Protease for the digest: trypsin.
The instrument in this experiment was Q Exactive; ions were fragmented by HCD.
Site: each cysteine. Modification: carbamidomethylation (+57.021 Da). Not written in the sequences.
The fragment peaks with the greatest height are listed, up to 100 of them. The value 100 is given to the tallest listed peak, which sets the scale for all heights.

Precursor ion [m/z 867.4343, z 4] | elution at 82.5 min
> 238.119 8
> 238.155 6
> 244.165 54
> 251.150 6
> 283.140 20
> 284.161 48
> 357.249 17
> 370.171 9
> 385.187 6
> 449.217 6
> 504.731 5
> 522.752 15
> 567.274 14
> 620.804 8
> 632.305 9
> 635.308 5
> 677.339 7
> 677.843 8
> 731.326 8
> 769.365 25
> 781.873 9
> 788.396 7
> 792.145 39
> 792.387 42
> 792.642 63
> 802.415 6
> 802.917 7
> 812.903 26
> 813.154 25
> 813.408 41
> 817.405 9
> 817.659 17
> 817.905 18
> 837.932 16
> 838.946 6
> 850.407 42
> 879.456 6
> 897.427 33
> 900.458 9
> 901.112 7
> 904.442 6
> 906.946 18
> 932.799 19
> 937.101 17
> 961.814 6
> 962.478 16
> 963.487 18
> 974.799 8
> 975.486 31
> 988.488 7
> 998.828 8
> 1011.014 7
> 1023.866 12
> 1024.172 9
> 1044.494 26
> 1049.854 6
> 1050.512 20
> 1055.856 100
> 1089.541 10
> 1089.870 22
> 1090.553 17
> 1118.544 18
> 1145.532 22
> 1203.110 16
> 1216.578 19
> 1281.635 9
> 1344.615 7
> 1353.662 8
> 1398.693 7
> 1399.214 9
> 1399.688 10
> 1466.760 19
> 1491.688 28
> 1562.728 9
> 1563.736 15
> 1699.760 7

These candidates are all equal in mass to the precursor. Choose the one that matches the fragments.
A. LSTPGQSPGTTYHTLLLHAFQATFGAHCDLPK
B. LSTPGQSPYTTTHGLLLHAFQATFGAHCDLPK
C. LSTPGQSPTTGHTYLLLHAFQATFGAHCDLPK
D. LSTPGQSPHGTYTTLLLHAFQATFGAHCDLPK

D

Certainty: 99%
Interpreted peaks: 1055.856: y29^3; 244.165: y2; 284.161: b3-18; 850.407: y15^2; 792.145: y29^4; 897.427: y8; 1491.688: y13; 1044.494: y9; 769.365: y6; 1145.532: y10; 1089.870: y30^3 iso1; 283.140: int(PGQ); 1216.578: y11; 932.799: y25^3; 906.946: y16^2; 963.487: y17^2; 817.905: y30^4 iso2; 1118.544: y31^3; 357.249: y3; 817.659: y30^4 iso1; 962.478: b10; 1203.110: b23-18^2; 522.752: y9^2; 1563.736: y14 iso1; 567.274: y15^3; 1089.541: y30^3; 781.873: y14^2; 632.305: y5; 1562.728: y14; 370.171: int(PGQS); 1281.635: y23^2; 900.458: y24^3; 817.405: y30^4; 1398.693: y25^2; 1344.615: y12; 1011.014: y18-18^2; 385.187: y6^2; 961.814: y26^3; 251.150: int(LH); 449.217: y8^2